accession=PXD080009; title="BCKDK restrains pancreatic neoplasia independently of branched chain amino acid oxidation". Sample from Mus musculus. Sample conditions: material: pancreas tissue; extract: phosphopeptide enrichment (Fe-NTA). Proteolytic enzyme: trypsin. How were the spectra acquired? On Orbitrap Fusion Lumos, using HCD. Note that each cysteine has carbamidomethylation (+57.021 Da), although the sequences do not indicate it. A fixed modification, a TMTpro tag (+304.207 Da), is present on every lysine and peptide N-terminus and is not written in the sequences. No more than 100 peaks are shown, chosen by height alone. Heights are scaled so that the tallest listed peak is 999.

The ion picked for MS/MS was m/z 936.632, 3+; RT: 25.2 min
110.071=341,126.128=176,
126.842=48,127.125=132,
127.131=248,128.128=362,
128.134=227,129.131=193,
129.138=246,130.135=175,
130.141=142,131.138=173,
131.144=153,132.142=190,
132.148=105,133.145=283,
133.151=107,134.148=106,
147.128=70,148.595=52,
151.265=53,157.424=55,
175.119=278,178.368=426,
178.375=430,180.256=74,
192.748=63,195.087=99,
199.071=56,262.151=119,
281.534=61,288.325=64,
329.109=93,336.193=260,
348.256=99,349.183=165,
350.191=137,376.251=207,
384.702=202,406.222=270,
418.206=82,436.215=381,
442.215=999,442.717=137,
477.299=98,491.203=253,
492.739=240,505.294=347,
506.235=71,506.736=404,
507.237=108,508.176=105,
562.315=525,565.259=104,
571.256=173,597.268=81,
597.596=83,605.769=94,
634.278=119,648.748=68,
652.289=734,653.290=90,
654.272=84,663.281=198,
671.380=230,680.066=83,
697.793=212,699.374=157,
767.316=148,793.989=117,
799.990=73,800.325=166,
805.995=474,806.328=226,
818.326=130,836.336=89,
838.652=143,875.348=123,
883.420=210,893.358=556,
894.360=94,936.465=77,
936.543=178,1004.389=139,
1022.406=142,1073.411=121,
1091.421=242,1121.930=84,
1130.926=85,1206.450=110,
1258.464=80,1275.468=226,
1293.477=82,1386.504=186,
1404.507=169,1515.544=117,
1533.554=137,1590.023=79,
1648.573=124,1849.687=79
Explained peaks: y1 +R (175.119); y2 +S (262.151); y3 +S (349.183); y4 +S (436.215); y5 +E (565.259); y6 +S (652.289); y7 +D (767.316); b1 +A (376.251); b2 +E (505.294); b3 +G (562.315); b4 +H (699.374); b4^2 (350.191); b6^2 +S(+79.97)D (491.203); y4-H2O (418.206); y6-H2O (634.278); y8-H3PO4 (836.336); y9-H3PO4 (893.358); y10-H3PO4 (1022.406); b5-H3PO4^2 (384.702); b6-H3PO4 (883.420); b6-H3PO4^2 (442.215); b7-H3PO4^2 (506.736); b8-H3PO4^2 (571.256); a1 (348.256); a2 (477.299); a4 (671.380); GH internal (195.087); immonium H (110.071); tag reporter (126.128); tag reporter (127.125); tag reporter (127.131); tag reporter (128.128); tag reporter (128.134); tag reporter (129.131); tag reporter (129.138); tag reporter (130.135); tag reporter (130.141); tag reporter (131.138); tag reporter (131.144); tag reporter (132.142); tag reporter (132.148); tag reporter (133.145); tag reporter (133.151); tag reporter (134.148); b6-H3PO4^2 13C (442.717); b7-H3PO4^2 13C (507.237); y6 13C (653.290); y9-H3PO4 13C (894.360)
Putative peptide: AEGHS(+79.97)DEES(+79.97)DS(+79.97)EGS(+79.97)DSESSSR
Match probability: 0.99
Runners-up: -
Modifications: phosphorylation on S5, phosphorylation on S9, phosphorylation on S11 and phosphorylation on S14
Elemental formula: C88[13C]7H151N27[15N]2O61P4
Intensity explained: 60%
Bonds covered: 12 of 20
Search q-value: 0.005
Protein's organism: Mus musculus
Precursor neutral mass: 2806.874 Da